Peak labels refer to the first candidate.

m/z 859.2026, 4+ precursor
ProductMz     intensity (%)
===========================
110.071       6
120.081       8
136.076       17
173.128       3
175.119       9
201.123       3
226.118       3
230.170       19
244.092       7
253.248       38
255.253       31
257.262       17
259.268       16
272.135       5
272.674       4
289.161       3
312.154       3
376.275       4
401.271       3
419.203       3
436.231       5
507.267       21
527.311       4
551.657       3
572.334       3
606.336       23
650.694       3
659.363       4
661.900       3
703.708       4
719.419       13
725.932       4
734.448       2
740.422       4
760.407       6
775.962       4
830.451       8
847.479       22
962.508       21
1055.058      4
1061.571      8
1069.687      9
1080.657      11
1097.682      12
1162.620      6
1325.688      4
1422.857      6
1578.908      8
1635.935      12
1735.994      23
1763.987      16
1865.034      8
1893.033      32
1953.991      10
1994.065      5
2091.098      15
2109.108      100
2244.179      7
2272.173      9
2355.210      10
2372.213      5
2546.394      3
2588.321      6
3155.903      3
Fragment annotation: y1 +R at 175.119, y2 +N at 289.161, y3 +F at 436.231, y4 +A at 507.267, y5 +V at 606.336, y6 +L at 719.419, y7 +Q at 847.479, y8 +D at 962.508, y9 +V at 1061.571, y10 +T at 1162.620, y11 +Y at 1325.688, b3 +(+229.16)-GRE at 572.334, b5 +PA at 740.422, b6 +K(+229.16) at 1097.682, b8++ +PQ at 661.900, b9++ +Q at 725.932, b10 +Q at 1578.908, b11 +G at 1635.935, b12 +Q at 1763.987, b13 +E at 1893.033, b14 +T at 1994.065, b15 +D at 2109.108, b15++ at 1055.058, b15+++ at 703.708, b16 +Y at 2272.173, y2-NH3 at 272.135, y3-NH3 at 419.203, y7-NH3 at 830.451, b6-NH3 at 1080.657, b15-H2O at 2091.098, b17-H2O at 2355.210, a6 at 1069.687, a12 at 1735.994, a13 at 1865.034, a16 at 2244.179, internal TV-CO at 173.128, internal TV at 201.123, internal PQ at 226.118, internal DQ at 244.092, immonium F at 120.081, immonium Y at 136.076, tag ion at 230.170
Sequence: (+229.16)-GREPAK(+229.16)PQQQGQETDYTVDQLVAFNR (very high, 99%)
Mods: a TMT 6/10/11-plex tag on the N-terminus and a TMT 6/10/11-plex tag on K6
Mass error: +0.6 ppm
Backbone bonds with an ion: 21 of 25
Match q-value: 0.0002
Precursor neutral mass: 3432.781 Da
Stretches of unproven order: G1-E3, P4-A5, P7-Q8

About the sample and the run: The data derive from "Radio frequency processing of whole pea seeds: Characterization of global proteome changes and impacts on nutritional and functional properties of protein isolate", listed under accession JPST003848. The material is from Lathyrus oleraceus subsp. oleraceus. The sample: material: seed protein isolate. Proteolysis: trypsin. Run on Q Exactive.